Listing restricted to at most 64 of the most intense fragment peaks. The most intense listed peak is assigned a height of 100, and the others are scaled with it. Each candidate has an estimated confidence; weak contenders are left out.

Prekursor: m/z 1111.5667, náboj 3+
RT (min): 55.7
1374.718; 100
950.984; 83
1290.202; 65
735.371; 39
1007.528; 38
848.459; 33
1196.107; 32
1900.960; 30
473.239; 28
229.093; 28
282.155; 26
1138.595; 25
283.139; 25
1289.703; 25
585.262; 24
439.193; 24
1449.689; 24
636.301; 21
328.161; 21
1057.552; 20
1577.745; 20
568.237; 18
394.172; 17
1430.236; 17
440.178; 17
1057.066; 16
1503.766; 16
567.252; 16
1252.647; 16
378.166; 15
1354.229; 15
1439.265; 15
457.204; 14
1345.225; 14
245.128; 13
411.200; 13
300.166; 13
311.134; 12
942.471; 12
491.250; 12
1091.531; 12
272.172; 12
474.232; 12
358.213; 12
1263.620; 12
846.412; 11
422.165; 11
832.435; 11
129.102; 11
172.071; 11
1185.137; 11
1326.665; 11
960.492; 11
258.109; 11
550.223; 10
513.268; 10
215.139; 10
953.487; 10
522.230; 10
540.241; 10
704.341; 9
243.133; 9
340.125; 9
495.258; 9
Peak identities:
b2	172.071
b3	229.093
int(PF)	245.128
int(EQ)	258.109
y2	272.172
a4	300.166
b4-NH3	311.134
b4	328.161
int(PFI)	358.213
int(DYV)	378.166
b5-H2O	439.193
b5-NH3	440.178
b5	457.204
int(PFID)	473.239
int(IDYV)	491.250
b6-H2O	567.252
b6-NH3	568.237
b6	585.262
int(PFIDY)	636.301
y6	704.341
int(PFIDYV)	735.371
y7	832.435
b9	942.471
y17++	950.984
y8	960.492
y18++	1007.528
y19++	1057.066
y9	1091.531
y20++	1138.595
y21++	1196.107
y22++	1252.647
y11	1263.620
y24++	1374.718
y25-NH3++	1430.236
y13	1449.689
y14	1577.745
y17	1900.960
Top hit: GNGVEQPFIDYVLPLIQGETAMQKECSLPR
Confidence in the match: confident
Other possibilities: none
Chemical formula: C147H234N38O46S2
Theoretical neutral mass: 3331.6581 Da
Mass error: +6.1 ppm
Cleavages seen: 19 of 29
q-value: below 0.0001
Organism: Akkermansia muciniphila
Order taken from the database: G1-N2, P7-F8, P14-I16, G18-E19, T20-A21, E25-L28, P29-R30

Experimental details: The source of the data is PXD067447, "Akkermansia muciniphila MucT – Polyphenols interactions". The sample originates from Akkermansia muciniphila ATCC BAA-835. Conditions of this sample: strain: MucT (ATCC BAA-835); material: cells; medium: basal medium; treatment: vehicle control; time: 21 h. Enzyme: trypsin. Which instrument and fragmentation? Orbitrap Exploris 480 and HCD.